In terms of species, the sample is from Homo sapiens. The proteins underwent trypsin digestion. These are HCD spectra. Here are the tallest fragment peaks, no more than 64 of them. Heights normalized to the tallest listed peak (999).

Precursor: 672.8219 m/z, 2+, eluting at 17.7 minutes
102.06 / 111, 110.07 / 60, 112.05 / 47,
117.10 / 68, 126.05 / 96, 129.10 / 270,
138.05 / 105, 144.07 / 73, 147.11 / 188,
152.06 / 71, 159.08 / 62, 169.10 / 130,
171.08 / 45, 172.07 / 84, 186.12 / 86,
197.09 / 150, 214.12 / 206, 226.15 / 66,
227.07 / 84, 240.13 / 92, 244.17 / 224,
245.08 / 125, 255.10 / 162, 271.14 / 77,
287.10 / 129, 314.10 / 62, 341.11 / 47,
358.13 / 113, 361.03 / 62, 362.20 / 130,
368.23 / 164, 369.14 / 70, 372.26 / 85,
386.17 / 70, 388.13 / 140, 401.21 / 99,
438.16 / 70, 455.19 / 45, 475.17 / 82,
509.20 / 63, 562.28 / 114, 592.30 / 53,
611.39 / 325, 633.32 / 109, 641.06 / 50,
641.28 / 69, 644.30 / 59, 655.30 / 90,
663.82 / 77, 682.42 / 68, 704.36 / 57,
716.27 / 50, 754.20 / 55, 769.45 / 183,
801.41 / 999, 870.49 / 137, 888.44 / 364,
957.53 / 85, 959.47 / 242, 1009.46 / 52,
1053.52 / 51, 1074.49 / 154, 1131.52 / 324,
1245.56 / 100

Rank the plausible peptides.
VNGDASPAAAESGAK
Certainty: 0.99
Close rivals: nothing close

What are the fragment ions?
* 801.41 = y9
* 888.44 = y10
* 1131.52 = y13
* 129.10 = y1-H2O
* 959.47 = y11
* 214.12 = b2
* 147.11 = y1
* 1074.49 = y12
* 197.09 = b2-NH3
* 169.10 = int PA
* 362.20 = y4
* 287.10 = int NGD
* 562.28 = y6
* 358.13 = int NGDA
* 102.06 = Imm-E
* 633.32 = y7
* 1245.56 = y14
* 401.21 = y9++
* 240.13 = int PAA
* 186.12 = a2
* 172.07 = int NG
* 271.14 = b3
* 663.82 = parent-H2O++
* 369.14 = b4-NH3
* 386.17 = b4
* 159.08 = int AS
* 704.36 = y8

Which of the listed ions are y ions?
y1, y4, y6, y7, y8, y9, y10, y11, y12, y13 and y14.

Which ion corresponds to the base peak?
The m/z 801.41 peak is y9, meaning the last 9 residues (PAAAESGAK), charge 1+.

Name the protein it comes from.
Myristoylated alanine-rich C-kinase substrate (MARCKS, P29966), residues 41 to 55.

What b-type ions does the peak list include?
b2, b3 and b4.